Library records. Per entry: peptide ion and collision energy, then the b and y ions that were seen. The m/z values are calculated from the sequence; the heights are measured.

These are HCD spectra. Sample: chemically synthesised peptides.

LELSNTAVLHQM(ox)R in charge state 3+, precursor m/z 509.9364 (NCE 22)
243.134	42.8 b2
356.218	3.9 b3
400.216	2.0 y6^2
443.250	2.6 b4
486.258	3.1 y8^2
543.280	4.3 y9^2
586.796	31.4 y10^2
643.338	100.0 y11^2
658.341	1.9 b6
700.356	3.7 y5
707.859	17.7 y12^2

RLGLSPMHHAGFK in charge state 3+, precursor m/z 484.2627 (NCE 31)
147.113	46.9 y1
264.169	4.1 b5^2
270.192	1.4 b2
280.153	21.7 y5^2
294.181	11.3 y2
312.695	4.0 b6^2
327.214	10.5 b3
348.682	39.1 y6^2
351.203	21.5 y3
414.203	4.3 y7^2
422.240	42.3 y4
440.298	34.8 b4
446.745	18.0 b8^2
462.729	31.6 y8^2
506.245	7.6 y9^2
515.274	37.2 b9^2
527.330	100.0 b5
550.793	32.9 b10^2
559.299	69.9 y5
579.303	68.9 b11^2
591.298	3.0 y11^2
624.383	1.7 b6
647.840	2.3 y12^2
652.838	21.6 b12^2
696.358	51.0 y6
755.423	70.8 b7
827.398	14.5 y7
892.482	51.9 b8
924.451	10.6 y8

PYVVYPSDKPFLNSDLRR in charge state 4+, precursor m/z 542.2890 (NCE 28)
175.119	6.9 y1
222.656	47.1 y3^2
261.123	67.9 b2
360.192	37.2 b3
373.209	10.1 y9^3
415.907	12.9 y10^3
437.249	3.0 y7^2
459.260	20.3 b4
483.260	3.1 y12^3
510.783	4.2 y8^2
515.611	93.9 y13^3
525.269	7.5 b9^2
559.309	95.6 y9^2
569.965	74.0 y14^3
602.988	36.4 y15^3
622.324	20.3 b5
623.357	20.0 y10^2
636.011	80.5 y16^3
680.870	8.5 y11^2
690.365	44.2 y17^3
703.871	29.5 b12^2
724.386	15.0 y12^2
772.913	100.0 y13^2
854.444	37.8 y14^2
903.979	17.6 y15^2

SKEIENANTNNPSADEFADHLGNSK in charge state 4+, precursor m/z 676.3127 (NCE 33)
147.113	7.0 y1
216.134	20.6 b2
234.145	6.9 y2
328.180	6.8 y6^2
345.177	13.6 b3
385.693	4.2 y7^2
405.209	20.0 y4
421.212	3.0 y8^2
458.261	13.0 b4
494.241	5.4 b9^2
494.746	7.8 y9^2
496.564	35.7 y14^3
518.293	14.8 y5
551.262	3.1 b10^2
559.267	9.7 y10^2
587.304	10.2 b5
608.284	8.5 b11^2
616.781	13.9 y11^2
644.289	3.0 y18^3
652.299	22.9 y12^2
655.352	18.9 y6
695.815	33.7 y13^2
701.346	8.8 b6
735.845	13.8 b14^2
744.342	100.0 y14^2
770.379	13.5 y7
772.384	13.7 b7
793.358	3.1 b15^2
801.363	10.1 y15^2
841.416	19.7 y8
858.385	4.4 y16^2
886.427	10.8 b8
987.474	3.6 b9
988.485	16.3 y9
1101.517	10.3 b10
1117.527	4.4 y10
1215.560	4.4 b11
1232.554	8.8 y11
1303.591	6.1 y12
1390.623	3.9 y13
1487.676	2.7 y14

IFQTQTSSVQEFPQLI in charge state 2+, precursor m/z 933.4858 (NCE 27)
132.102	1.3 y1
245.186	9.3 y2
261.160	4.9 b2
373.245	4.6 y3
389.218	9.0 b3
470.297	100.0 y4
490.266	4.4 b4
617.366	21.2 y5
618.325	6.5 b5
719.372	6.2 b6
806.404	4.9 b7
874.467	4.6 y7
992.505	6.3 b9
1249.606	16.3 b11
1396.674	14.0 b12

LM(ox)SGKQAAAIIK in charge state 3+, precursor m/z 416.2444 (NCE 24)
147.113	16.9 y1
222.663	0.5 y4^2
258.181	0.7 y5^2
260.197	13.7 y2
261.127	16.2 b2
267.141	2.8 b5^2
331.171	2.6 b6^2
348.159	2.4 b3
357.729	2.7 y7^2
366.689	6.3 b7^2
373.281	5.3 y3
402.208	5.4 b8^2
405.180	1.9 b4
421.777	4.6 y8^2
437.726	7.3 b9^2
444.318	16.2 y4
450.287	7.0 y9^2
493.803	100.0 y10^2
515.355	17.1 y5
533.275	7.7 b5
567.321	72.3 y11^2
586.392	23.6 y6
661.334	1.7 b6
714.451	11.0 y7
732.371	1.9 b7
874.445	10.3 b9
899.567	0.6 y9
987.529	5.6 b10

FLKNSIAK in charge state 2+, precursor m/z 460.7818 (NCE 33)
147.113	100.0 y1
218.150	42.3 y2
261.160	16.4 b2
387.248	28.2 y7^2
418.266	20.3 y4
532.309	18.3 y5
660.404	80.3 y6
773.488	19.2 y7

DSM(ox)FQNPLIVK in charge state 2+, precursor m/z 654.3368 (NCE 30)
147.113	49.7 y1
203.066	8.4 b2
246.181	82.2 y2
350.102	63.8 b3
359.265	35.2 y3
472.349	2.6 y4
497.170	8.7 b4
553.307	13.9 y9^2
569.402	68.0 y5
596.823	2.9 y10^2
625.229	4.9 b5
683.445	69.6 y6
739.272	10.7 b6
811.504	62.6 y7
836.324	1.7 b7
949.408	9.6 b8
958.572	100.0 y8
1062.492	7.9 b9
1105.607	5.5 y9
1161.561	2.4 b10

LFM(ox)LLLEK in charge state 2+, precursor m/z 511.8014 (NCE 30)
147.113	14.9 y1
261.160	25.1 b2
276.155	14.4 y2
381.725	3.9 y6^2
389.239	23.9 y3
408.195	21.2 b3
455.259	34.8 y7^2
502.324	19.9 y4
521.279	10.0 b4
615.408	43.8 y5
634.363	6.7 b5
747.447	1.5 b6
762.443	100.0 y6
909.511	41.9 y7